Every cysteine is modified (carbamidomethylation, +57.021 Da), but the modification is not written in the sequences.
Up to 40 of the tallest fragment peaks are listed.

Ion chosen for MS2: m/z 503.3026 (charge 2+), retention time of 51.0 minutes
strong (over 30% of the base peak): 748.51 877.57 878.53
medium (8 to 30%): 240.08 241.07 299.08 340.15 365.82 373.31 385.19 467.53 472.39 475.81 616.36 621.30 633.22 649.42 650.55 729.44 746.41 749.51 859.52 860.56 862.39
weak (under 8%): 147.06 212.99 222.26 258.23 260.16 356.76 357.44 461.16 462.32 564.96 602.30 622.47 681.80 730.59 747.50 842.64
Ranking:
1. KEVFELLK [0.98]
PTMs: none; Formula: C48H80N10O13; Calculated monoisotopic mass: 1004.5906 Da; Error: +0.0 ppm; Backbone bonds with an ion: 6 of 7; Precursor neutral mass: 1004.591 Da
Peak annotations: 147.06 y1 | 240.08 b2-H2O | 241.07 b2-NH3 | 258.23 b2 | 260.16 y2 | 340.15 b3-NH3 | 357.44 b3 | 373.31 y3 | 616.36 b5-NH3 | 633.22 b5 | 649.42 y5 | 650.55 y5 isotope | 729.44 b6-NH3 | 746.41 b6 | 747.50 b6 isotope | 748.51 y6 | 749.51 y6 isotope | 842.64 b7-NH3 | 859.52 b7 | 860.56 b7 isotope | 877.57 y7 | 878.53 y7 isotope

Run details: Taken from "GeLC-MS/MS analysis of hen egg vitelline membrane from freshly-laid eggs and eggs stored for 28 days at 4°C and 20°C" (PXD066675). Species sampled: Gallus gallus. The sample: strain: Lohmann Tradition laying hens; material: egg vitelline membrane; time: 28 days storage; treatment: storage at 4 °C. Digestion protease: trypsin. The spectra were recorded on LTQ Orbitrap Velos. Low-resolution MS/MS; allow 0.5 m/z on fragment masses.